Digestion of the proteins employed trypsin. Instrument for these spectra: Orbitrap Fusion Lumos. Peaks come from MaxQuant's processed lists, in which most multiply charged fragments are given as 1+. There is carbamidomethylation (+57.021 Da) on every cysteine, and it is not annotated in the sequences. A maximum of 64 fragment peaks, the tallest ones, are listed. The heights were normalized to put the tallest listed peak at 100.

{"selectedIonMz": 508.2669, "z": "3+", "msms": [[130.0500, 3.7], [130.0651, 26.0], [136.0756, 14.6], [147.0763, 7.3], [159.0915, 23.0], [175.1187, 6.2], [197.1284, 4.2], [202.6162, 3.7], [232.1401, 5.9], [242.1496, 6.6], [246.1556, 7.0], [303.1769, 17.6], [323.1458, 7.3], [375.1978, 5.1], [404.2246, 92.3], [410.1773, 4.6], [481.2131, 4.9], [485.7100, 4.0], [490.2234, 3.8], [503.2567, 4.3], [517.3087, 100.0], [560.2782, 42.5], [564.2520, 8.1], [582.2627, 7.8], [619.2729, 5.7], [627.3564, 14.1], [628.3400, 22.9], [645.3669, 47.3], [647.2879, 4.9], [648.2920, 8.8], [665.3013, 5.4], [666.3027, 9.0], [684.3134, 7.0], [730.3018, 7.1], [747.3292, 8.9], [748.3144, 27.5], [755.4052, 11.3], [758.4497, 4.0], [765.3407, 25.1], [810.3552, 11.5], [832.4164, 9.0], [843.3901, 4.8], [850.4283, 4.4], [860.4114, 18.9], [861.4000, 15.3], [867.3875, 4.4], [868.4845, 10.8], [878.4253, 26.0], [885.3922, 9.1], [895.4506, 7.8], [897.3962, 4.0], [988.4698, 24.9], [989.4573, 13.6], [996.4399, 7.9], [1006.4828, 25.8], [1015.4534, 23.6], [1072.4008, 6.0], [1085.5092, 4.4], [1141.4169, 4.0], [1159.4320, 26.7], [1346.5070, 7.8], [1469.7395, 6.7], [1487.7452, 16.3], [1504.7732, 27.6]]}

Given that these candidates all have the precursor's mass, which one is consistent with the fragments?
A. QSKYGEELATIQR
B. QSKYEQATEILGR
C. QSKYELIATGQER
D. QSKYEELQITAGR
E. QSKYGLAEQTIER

D
How many b and y ions does each candidate match? 4 for A, 2 for B, 2 for C, 11 for D and 2 for E.

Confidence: 99%
Peak assignments: 175.1187: y1; 232.1401: y2; 303.1769: y3; 404.2246: y4; 202.6162: y4++; 517.3087: y5; 645.3669: y6; 758.4497: y7; 765.3407: b6; 878.4253: b7; 1006.4828: b8; 627.3564: y6-H2O; 628.3400: y6-NH3; 619.2729: b5-NH3; 747.3292: b6-H2O; 748.3144: b6-NH3; 860.4114: b7-H2O; 861.4000: b7-NH3; 988.4698: b8-H2O; 989.4573: b8-NH3; 850.4283: a7; 242.1496: internal LQ; 136.0756: imm Y